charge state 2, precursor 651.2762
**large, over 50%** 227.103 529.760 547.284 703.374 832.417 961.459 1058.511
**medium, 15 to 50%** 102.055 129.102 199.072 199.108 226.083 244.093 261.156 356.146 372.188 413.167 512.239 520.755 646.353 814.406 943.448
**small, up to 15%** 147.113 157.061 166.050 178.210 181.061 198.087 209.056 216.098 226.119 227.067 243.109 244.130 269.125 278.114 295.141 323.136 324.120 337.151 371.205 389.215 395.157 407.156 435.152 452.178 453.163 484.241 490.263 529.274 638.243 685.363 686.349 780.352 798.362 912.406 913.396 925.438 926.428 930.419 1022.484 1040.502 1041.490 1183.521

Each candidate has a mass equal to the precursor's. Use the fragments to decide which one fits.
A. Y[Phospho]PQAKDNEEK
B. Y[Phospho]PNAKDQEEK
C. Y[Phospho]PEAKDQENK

Best fit: C
Tally of matched b and y ions: 4 for A, 4 for B and 6 for C.

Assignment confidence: fairly high
Assigned peaks: y_1+ 147.113, y_2+ 261.156, y_7+ 832.417, y_8+ 961.459, y_9+ 1058.511, y_9++ 529.760, y_1-H2O+ 129.102, y_2-NH3+ 244.130, y_3-H2O+ 372.188, y_7-H2O+ 814.406, y_8-H2O+ 943.448, y_9-H2O+ 1040.502, y_9-NH3+ 1041.490, y_9-H2O++ 520.755, E immonium 102.055